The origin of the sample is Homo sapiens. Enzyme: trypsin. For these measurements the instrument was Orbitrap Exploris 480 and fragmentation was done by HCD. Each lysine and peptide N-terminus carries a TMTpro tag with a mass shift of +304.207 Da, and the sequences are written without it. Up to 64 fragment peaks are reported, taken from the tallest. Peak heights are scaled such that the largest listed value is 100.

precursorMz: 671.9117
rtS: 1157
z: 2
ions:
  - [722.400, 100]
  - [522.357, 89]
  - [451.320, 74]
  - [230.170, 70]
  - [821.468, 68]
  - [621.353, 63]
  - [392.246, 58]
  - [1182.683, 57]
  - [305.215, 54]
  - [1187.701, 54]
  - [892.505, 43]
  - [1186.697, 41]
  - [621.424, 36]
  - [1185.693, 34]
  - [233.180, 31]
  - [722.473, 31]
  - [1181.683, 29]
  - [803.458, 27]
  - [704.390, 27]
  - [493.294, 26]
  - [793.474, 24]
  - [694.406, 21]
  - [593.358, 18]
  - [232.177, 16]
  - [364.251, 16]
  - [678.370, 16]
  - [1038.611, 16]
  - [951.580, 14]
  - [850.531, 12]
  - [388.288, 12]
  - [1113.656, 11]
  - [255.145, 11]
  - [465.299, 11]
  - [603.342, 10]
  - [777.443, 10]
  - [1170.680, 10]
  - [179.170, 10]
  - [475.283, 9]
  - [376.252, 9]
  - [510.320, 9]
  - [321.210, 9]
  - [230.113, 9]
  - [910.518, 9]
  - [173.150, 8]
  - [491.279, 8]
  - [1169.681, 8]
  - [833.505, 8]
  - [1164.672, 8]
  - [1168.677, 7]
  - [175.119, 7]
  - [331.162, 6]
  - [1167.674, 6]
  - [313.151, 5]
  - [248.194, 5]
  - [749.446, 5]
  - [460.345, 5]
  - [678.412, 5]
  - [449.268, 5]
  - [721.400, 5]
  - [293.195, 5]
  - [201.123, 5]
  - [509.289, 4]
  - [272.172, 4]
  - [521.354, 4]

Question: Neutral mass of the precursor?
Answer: 1341.809 Da, which is the difference m/z − 1.00728 multiplied by 2.

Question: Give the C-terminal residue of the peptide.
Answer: K (lysine).

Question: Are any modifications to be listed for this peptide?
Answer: No, none to report.

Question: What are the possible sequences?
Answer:
* STQTVAK | 99%

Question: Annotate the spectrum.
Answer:
722.400 → b4+
522.357 → y2+
451.320 → y1+
821.468 → b5+
621.353 → b3+
392.246 → b1+
305.215 → cleaved tag
892.505 → b6+
621.424 → y3+
722.473 → y4+
803.458 → b5-H2O+
704.390 → b4-H2O+
493.294 → b2+
793.474 → a5+
694.406 → a4+
593.358 → a3+
364.251 → a1+
951.580 → y6+
850.531 → y5+
465.299 → a2+
603.342 → b3-H2O+
475.283 → b2-H2O+
230.113 → internal-TQ
833.505 → y5-NH3+
331.162 → internal-TQT
313.151 → internal-TQT-H2O
201.123 → internal-TV

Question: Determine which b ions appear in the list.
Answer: b1, b2, b3, b4, b5 and b6.

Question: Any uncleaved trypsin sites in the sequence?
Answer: It has none.

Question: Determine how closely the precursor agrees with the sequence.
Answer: Using the theoretical m/z of 671.9129, one obtains an error of -1.8 ppm.

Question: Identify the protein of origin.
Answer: Microtubule-associated protein 4 (MAP4, P27816), residues 803 to 809.